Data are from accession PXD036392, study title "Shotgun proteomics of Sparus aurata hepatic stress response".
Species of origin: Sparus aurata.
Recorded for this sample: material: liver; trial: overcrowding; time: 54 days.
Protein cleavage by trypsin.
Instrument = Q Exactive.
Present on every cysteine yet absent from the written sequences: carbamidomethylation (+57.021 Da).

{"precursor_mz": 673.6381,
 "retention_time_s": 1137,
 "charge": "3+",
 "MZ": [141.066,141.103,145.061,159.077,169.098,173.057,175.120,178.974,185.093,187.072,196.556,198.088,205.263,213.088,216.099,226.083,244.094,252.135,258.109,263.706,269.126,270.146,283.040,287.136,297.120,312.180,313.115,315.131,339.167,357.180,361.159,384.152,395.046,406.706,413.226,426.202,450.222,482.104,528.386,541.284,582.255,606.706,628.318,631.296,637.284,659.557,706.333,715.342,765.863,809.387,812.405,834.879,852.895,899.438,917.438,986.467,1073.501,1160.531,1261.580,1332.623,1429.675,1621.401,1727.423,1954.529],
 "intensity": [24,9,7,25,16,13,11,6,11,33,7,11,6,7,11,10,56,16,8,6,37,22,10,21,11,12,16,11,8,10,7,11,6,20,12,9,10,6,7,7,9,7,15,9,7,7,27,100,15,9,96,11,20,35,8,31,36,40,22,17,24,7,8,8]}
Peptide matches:
* AN(deam)GASSTPATSSSSPSSQTHR [98%]
Elemental formula: C78H127N27O36; Intensity explained: 68%; Bond coverage: 18 of 20; Organism: Sparus aurata
Annotation:
  141.103 int PA-CO
  145.061 int N(deam)G-CO
  159.077 a2
  169.098 int PA
  173.057 int N(deam)G
  175.120 y1
  185.093 int SP
  187.072 b2
  216.099 a3
  226.083 b3-H2O
  244.094 b3
  252.135 int TPA-H2O
  270.146 int TPA
  287.136 a4
  297.120 b4-H2O
  312.180 y2
  315.131 b4
  357.180 int STPA
  384.152 b5-H2O
  406.706 y7(2+)
  413.226 y3
  450.222 y8(2+)
  541.284 y4
  628.318 y5
  631.296 y12(2+)
  706.333 y14-H2O(2+)
  765.863 y15(2+)
  809.387 y16(2+)
  812.405 y7
  852.895 y17(2+)
  899.438 y8
  986.467 y9
  1073.501 y10
  1160.531 y11
  1261.580 y12
  1332.623 y13
  1429.675 y14